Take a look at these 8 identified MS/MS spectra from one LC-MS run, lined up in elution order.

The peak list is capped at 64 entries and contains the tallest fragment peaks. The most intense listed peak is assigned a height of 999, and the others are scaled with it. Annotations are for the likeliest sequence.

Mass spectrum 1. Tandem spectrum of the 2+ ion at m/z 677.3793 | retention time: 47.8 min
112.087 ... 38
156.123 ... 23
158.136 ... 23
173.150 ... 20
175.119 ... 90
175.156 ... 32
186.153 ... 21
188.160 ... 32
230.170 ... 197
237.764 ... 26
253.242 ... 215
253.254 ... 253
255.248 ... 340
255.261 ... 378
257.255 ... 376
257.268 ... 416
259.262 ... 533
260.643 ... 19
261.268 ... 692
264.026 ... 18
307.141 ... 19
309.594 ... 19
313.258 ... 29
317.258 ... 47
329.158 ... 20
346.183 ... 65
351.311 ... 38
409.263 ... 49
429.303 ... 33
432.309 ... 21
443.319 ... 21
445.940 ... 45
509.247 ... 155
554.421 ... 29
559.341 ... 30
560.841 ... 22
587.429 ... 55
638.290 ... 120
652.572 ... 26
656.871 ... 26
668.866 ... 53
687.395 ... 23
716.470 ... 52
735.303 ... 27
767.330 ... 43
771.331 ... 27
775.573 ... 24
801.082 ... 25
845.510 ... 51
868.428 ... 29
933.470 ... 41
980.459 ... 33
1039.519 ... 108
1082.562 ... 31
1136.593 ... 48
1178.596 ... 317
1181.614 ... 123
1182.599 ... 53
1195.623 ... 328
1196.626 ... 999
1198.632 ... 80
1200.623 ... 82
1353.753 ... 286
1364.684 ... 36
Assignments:
ion	m/z
y1 +R	175.119
y4 +GGG	346.183
y5 +Y	509.247
y6 +E	638.290
y7 +E	767.330
b1 +[TMT6plex]-K[TMT6plex]	587.429
b2 +E	716.470
b3 +E	845.510
y4-NH3	329.158
prec-NH3²⁺	668.866
prec	1353.753
imm(R-NH3)	112.087
intact tag	230.170
Interpretation: [TMT6plex]-K[TMT6plex]EEYGGGR, probability 90%
Mods: a TMT 6/10/11-plex tag on the N-terminus and a TMT 6/10/11-plex tag on K1
Error: -1.0 ppm
Bond coverage: 5 of 7
Organism: Mytilus galloprovincialis
Precursor neutral mass: 1352.744 Da
Residues whose order the peaks leave open: none

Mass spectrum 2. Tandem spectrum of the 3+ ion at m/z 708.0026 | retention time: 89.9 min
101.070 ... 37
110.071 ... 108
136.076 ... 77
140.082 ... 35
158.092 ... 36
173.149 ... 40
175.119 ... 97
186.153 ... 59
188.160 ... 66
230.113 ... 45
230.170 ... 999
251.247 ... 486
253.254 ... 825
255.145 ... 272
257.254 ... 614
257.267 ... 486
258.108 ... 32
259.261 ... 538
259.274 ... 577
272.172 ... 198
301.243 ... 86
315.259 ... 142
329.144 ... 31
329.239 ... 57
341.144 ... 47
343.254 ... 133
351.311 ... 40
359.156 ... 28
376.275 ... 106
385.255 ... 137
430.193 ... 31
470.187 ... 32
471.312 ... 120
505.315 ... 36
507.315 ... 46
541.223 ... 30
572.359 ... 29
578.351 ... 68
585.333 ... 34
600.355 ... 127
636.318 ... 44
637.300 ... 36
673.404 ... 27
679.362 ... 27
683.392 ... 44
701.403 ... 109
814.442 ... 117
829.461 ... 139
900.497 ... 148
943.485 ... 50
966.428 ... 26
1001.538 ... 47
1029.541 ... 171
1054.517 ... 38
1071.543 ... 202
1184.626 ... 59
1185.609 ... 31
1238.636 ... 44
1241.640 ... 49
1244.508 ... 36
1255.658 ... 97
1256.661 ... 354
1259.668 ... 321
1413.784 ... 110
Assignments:
ion	m/z
y1 +K[TMT6plex]	376.275
y2 +M	507.315
y3 +A	578.351
b3 +[TMT6plex]-YQD	636.318
b6 +SEN	966.428
imm(Q)	101.070
imm(H)	110.071
imm(Y)	136.076
intact tag	230.170
Interpretation: [TMT6plex]-YQDSENYDYHAMK[TMT6plex], probability 90%
Mods: a TMT 6/10/11-plex tag on the N-terminus and a TMT 6/10/11-plex tag on K13
Error: -0.9 ppm
Bond coverage: 5 of 12
Precursor neutral mass: 2120.986 Da
Residues whose order the peaks leave open: Y1-D3, S4-N6, Y7-H10
Likely interfering peptide: [TMT6plex]-IQETQAELPR (2+, m/z 707.40): y1 175.119, y2 272.172, y3 385.255, b2 471.312, y5 585.333, b3 600.355, b4 701.403, y7 814.442, b5 829.461, b6 900.497, y8 943.485, b7 1029.541, y9 1071.543

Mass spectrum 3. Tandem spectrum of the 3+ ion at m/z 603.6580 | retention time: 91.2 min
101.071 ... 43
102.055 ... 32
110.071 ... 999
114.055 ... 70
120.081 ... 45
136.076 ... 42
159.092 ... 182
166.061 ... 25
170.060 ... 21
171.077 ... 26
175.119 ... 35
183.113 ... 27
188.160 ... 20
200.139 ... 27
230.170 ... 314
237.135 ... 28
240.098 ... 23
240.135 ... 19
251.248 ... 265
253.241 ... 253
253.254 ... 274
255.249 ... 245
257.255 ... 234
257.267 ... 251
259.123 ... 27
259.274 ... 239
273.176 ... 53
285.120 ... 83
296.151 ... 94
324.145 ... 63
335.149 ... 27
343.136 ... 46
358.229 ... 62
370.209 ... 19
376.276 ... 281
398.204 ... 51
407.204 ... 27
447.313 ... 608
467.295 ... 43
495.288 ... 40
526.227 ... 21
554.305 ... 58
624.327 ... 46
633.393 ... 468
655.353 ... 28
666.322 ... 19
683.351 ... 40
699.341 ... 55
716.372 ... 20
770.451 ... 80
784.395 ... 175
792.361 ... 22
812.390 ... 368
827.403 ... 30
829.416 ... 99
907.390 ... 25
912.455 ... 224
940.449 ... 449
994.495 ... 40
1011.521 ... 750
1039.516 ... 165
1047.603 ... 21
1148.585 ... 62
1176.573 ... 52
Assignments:
ion	m/z
y1 +K[TMT6plex]	376.276
y2 +A	447.313
y3 +W	633.393
y4 +H	770.451
b1 +[Acetyl]-A	114.055
b2 +G	171.077
b3 +N	285.120
b4 +I	398.204
b5 +R	554.305
b6 +E	683.351
b7 +E	812.390
b8 +Q	940.449
b9 +V	1039.516
b10 +H	1176.573
b6-NH3	666.322
a4	370.209
a6	655.353
a7	784.395
a8	912.455
a9	1011.521
a10	1148.585
int. VH	237.135
int. HW-CO	296.151
int. HW	324.145
imm(Q)	101.071
imm(E)	102.055
imm(H)	110.071
imm(W)	159.092
intact tag	230.170
Interpretation: [Acetyl]-AGNIREEQVHWAK[TMT6plex], probability 99%
Mods: acetylation on the N-terminus and a TMT 6/10/11-plex tag on K13
Error: -0.6 ppm
Bond coverage: 12 of 12
Organism: Mytilus galloprovincialis
Precursor neutral mass: 1807.952 Da
Residues whose order the peaks leave open: none

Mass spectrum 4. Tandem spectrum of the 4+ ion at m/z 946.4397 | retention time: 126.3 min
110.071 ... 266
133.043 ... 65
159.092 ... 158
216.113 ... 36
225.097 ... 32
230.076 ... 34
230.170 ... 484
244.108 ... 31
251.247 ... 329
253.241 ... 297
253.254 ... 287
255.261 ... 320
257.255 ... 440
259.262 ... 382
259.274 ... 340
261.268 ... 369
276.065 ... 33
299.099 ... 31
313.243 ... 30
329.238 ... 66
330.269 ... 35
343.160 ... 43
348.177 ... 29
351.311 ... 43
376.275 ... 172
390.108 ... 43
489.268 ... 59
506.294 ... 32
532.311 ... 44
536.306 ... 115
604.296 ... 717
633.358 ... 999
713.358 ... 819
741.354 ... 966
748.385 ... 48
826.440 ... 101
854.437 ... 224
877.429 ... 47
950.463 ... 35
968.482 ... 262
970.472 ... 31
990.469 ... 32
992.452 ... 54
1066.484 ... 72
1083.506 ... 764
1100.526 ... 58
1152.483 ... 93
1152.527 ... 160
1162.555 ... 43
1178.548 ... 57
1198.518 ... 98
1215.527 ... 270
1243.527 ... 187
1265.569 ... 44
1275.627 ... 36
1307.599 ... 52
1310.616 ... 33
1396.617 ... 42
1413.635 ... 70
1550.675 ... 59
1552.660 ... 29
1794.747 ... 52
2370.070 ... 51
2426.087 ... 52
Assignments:
ion	m/z
y1 +K[TMT6plex]	376.275
y2 +C[Carbamidomethyl]	536.306
y3 +P	633.358
y4 +D	748.385
y5 +E	877.429
y6 +D	992.452
y7 +C[Carbamidomethyl]	1152.483
y8 +L	1265.569
y12²⁺	970.472
b1 +[TMT6plex]-V	329.238
b2 +C[Carbamidomethyl]	489.268
b3 +D	604.296
b4 +H	741.354
b5 +L	854.437
b6 +N	968.482
b7 +D	1083.506
b8 +C[Carbamidomethyl]	1243.527
b10 +LG	1413.635
b6-H2O	950.463
b7-NH3	1066.484
b10-NH3	1396.617
a4	713.358
a5	826.440
int. GW-CO	216.113
int. ND	230.076
int. GW	244.108
int. C[Carbamidomethyl]D	276.065
int. LND	343.160
int. NDC[Carbamidomethyl]	390.108
imm(H)	110.071
imm(C(cam))	133.043
imm(W)	159.092
intact tag	230.170
Interpretation: [TMT6plex]-VC[Carbamidomethyl]DHLNDC[Carbamidomethyl]LGWEDESTK[TMT6plex]LC[Carbamidomethyl]DEDPC[Carbamidomethyl]K[TMT6plex], probability 99%
Mods: a TMT 6/10/11-plex tag on the N-terminus, carbamidomethylation on C2, carbamidomethylation on C8, a TMT 6/10/11-plex tag on K17, carbamidomethylation on C19, carbamidomethylation on C24 and a TMT 6/10/11-plex tag on K25
Error: -0.1 ppm
Bond coverage: 18 of 24
Precursor neutral mass: 3781.730 Da
Residues whose order the peaks leave open: L9-G10, W11-D13, E14-K17

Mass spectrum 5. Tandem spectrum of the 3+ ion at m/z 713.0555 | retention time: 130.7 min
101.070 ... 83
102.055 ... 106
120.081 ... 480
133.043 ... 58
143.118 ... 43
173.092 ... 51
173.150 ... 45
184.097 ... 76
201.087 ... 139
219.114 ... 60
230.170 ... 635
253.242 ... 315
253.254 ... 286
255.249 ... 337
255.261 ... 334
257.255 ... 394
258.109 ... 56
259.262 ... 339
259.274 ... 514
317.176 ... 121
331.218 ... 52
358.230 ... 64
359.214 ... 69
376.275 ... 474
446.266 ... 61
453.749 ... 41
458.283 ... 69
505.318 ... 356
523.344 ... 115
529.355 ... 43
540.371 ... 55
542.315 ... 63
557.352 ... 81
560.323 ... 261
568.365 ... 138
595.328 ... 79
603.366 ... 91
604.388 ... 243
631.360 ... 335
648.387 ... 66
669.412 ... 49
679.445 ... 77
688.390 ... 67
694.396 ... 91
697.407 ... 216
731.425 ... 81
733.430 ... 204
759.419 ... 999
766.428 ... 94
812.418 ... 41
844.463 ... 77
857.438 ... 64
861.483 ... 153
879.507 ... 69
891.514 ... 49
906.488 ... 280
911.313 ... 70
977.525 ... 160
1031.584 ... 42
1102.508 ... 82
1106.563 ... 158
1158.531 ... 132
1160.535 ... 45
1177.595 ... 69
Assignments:
ion	m/z
y1 +K[TMT6plex]	376.275
y2 +E	505.318
y3 +V	604.388
y4 +E	733.430
y5 +Q	861.483
y7 +AV	1031.584
b1 +[TMT6plex]-Q	358.230
b3 +TT	560.323
b4 +A	631.360
b5 +Q	759.419
b6 +F	906.488
b7 +A	977.525
b8 +E	1106.563
b9 +A	1177.595
y5-NH3	844.463
b3-H2O	542.315
a4	603.366
a5	731.425
int. TA	173.092
int. AE	201.087
int. FA	219.114
int. QE	258.109
imm(Q)	101.070
imm(E)	102.055
imm(F)	120.081
intact tag	230.170
Interpretation: [TMT6plex]-QTTAQFAEAVQEVEK[TMT6plex], probability 99%
Mods: a TMT 6/10/11-plex tag on the N-terminus and a TMT 6/10/11-plex tag on K15
Error: -1.0 ppm
Bond coverage: 13 of 14
Organism: Mytilus galloprovincialis
Precursor neutral mass: 2136.145 Da
Residues whose order the peaks leave open: none

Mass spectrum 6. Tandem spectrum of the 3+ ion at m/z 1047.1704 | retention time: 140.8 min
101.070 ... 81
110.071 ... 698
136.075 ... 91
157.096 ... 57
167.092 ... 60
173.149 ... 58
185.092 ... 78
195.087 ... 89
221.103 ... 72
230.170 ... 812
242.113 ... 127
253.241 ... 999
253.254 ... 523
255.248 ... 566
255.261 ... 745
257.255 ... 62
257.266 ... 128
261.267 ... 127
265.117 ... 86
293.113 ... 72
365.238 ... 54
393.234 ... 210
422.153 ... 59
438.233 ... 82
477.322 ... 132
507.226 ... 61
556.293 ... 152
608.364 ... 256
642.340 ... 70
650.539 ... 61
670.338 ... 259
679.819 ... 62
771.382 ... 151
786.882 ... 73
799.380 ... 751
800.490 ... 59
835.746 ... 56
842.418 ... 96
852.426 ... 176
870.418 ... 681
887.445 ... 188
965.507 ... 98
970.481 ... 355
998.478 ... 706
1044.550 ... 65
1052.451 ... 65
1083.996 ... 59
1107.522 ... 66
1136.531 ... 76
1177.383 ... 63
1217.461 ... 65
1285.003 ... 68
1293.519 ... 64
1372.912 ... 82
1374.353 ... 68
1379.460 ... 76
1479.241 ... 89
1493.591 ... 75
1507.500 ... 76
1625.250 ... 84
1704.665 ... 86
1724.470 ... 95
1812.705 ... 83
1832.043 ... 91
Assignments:
ion	m/z
y2 +K[TMT6plex]T	477.322
y3 +M	608.364
y5 +ED	852.426
y6 +L	965.507
b1 +[TMT6plex]-Y	393.234
b2 +Y	556.293
b3 +N	670.338
b4 +E	799.380
b5 +A	870.418
b6 +Q	998.478
b10-H2O²⁺	679.819
b12-H2O²⁺	786.882
a1	365.238
a3	642.340
a4	771.382
a5	842.418
a6	970.481
int. GPS	242.113
int. YEE	422.153
imm(Q)	101.070
imm(H)	110.071
imm(Y)	136.075
intact tag	230.170
Interpretation: [TMT6plex]-YYNEAQHGPSITYEEYLEDMK[TMT6plex]T, probability 90%
Mods: a TMT 6/10/11-plex tag on the N-terminus and a TMT 6/10/11-plex tag on K21
Error: -0.1 ppm
Bond coverage: 10 of 21
Organism: Mytilus galloprovincialis
Precursor neutral mass: 3138.489 Da
Residues whose order the peaks leave open: H7-Y16, E18-D19, K21-T22

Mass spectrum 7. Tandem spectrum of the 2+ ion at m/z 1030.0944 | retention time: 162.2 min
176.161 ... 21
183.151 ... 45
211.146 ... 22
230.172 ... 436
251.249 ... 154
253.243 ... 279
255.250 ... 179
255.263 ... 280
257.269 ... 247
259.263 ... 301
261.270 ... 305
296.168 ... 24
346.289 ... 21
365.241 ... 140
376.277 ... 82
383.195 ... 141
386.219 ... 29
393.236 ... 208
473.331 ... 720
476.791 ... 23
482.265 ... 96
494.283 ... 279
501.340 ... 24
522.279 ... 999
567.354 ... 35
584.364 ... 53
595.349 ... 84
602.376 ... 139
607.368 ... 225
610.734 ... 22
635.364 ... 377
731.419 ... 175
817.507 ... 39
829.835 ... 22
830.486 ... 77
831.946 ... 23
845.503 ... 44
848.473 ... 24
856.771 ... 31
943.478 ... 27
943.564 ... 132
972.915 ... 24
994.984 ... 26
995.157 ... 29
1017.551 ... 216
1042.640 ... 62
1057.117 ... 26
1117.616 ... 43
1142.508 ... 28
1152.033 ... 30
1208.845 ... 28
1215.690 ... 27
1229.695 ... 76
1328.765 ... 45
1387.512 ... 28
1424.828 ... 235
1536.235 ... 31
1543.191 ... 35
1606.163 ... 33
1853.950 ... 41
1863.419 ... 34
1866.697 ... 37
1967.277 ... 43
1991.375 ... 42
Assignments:
ion	m/z
y1 +K[TMT6plex]	376.277
y2 +P	473.331
y3 +E	602.376
y4 +E	731.419
y5 +V	830.486
y6 +L	943.564
y7 +V	1042.640
y11	1424.828
b1 +[TMT6plex]-Y	393.236
b2 +E	522.279
b3 +I	635.364
b5 +PI	845.503
b7 +GD	1017.551
b9 +VL	1229.695
b10 +V	1328.765
y3-H2O	584.364
a1	365.241
a2	494.283
a3	607.368
a5	817.507
int. IP-CO	183.151
int. IP	211.146
int. PIGD	383.195
int. PIGDV	482.265
int. PIGDVL	595.349
intact tag	230.172
Interpretation: [TMT6plex]-YEIPIGDVLVEEPK[TMT6plex], probability 99%
Mods: a TMT 6/10/11-plex tag on the N-terminus and a TMT 6/10/11-plex tag on K14
Error: +4.3 ppm
Bond coverage: 11 of 13
Organism: Mytilus galloprovincialis
Precursor neutral mass: 2058.174 Da
Residues whose order the peaks leave open: P4-I5, G6-D7

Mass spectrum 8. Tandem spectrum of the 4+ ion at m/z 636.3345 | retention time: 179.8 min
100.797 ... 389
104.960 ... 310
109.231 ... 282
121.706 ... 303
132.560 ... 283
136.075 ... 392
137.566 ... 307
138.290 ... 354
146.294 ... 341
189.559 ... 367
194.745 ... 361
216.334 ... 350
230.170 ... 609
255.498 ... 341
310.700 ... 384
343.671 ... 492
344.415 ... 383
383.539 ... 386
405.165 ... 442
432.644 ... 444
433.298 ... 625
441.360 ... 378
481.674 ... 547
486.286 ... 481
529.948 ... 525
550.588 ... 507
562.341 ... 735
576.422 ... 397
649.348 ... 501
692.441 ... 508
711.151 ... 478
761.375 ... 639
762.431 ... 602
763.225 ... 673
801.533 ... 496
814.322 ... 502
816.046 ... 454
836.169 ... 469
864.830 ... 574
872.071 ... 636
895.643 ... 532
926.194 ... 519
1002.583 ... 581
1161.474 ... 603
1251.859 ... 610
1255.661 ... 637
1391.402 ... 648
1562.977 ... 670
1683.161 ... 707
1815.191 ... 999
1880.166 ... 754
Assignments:
ion	m/z
y2 +GK[TMT6plex]	433.298
y3 +E	562.341
b4	486.286
b5 +Y	649.348
b6 +I	762.431
imm(Y)	136.075
intact tag	230.170
Interpretation: [TMT6plex]-GAGAYIC[Carbamidomethyl]GEETSLIESLEGK[TMT6plex], probability 90%
Mods: a TMT 6/10/11-plex tag on the N-terminus, carbamidomethylation on C7 and a TMT 6/10/11-plex tag on K20
Error: +2.0 ppm
Bond coverage: 5 of 19
Organism: Mytilus galloprovincialis
Precursor neutral mass: 2541.309 Da
Residues whose order the peaks leave open: G1-A4, C7-L17, G19-K20

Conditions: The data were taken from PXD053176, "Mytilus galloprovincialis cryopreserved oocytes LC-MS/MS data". Material from Mytilus galloprovincialis was analysed. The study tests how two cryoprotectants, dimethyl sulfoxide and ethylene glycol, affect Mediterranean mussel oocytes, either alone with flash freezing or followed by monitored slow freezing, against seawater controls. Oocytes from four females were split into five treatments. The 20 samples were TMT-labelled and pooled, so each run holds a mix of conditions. Experimental condition: material: oocytes; multiplexed conditions: seawater control, DMSO 1.5 M, ethylene glycol 1.5 M, each cryoprotectant with flash freezing or monitored slow freezing; fraction: 3. The protein sample was treated with trypsin for digestion. Instrument for these spectra: LTQ Orbitrap Elite.